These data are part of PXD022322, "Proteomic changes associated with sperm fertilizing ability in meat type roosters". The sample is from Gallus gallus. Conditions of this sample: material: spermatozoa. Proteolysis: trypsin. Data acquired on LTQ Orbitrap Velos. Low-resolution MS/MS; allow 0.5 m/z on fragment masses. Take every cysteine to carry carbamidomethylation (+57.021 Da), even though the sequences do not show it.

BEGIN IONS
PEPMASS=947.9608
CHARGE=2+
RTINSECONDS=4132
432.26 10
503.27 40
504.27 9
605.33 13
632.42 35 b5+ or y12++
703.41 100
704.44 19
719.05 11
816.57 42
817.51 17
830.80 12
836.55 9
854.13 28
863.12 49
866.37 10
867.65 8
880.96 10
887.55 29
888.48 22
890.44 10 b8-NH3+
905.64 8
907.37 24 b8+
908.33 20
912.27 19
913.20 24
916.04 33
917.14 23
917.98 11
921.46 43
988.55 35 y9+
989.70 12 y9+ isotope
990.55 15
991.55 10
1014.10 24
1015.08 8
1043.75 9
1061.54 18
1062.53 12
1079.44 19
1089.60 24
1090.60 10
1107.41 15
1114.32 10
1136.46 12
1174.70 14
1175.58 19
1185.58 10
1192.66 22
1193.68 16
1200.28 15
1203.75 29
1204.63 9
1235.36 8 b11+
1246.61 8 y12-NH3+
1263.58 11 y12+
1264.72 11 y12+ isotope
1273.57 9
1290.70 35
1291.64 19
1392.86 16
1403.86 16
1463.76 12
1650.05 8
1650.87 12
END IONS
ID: M(ox)REAQSMGKEALADSVR (prob. 65%); else something unlisted (prob. 35%)
Precursor neutral mass: 1893.907 Da